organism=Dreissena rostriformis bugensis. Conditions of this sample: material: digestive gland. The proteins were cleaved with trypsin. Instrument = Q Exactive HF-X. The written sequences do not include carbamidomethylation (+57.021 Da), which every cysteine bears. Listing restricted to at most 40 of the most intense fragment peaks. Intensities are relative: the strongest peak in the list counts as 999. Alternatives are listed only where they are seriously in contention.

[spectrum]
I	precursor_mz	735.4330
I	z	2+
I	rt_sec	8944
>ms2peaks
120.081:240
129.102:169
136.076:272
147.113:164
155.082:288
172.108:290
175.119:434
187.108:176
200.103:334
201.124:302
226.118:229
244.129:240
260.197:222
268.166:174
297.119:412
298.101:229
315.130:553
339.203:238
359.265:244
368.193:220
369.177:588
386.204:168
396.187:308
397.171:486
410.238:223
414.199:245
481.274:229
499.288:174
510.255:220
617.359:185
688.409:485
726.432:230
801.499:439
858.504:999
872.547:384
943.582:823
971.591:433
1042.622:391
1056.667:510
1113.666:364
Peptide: QADVIAALSLEVLK - 99%
Modified residues: none | Formula: C66H116N16O21 | Monoisotopic mass: 1468.8501 Da | Precursor mass error: +0.9 ppm | Cleavages seen: 8 of 13 | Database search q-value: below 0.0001 | Neutral mass: 1468.851 Da
Fragment ions: y9 943.582 | b3 315.130 | y10 1056.667 | b4-NH3 397.171 | b3-H2O 297.119 | y8 872.547 | b2 200.103 | b4-H2O 396.187 | internal LS 201.124 | a2 172.108 | b4 414.199 | y3 359.265 | prec-H2O^2 726.432 | b3-NH3 298.101 | y2 260.197 | b5-NH3 510.255 | y1-H2O 129.102 | a4 386.204 | y1 147.113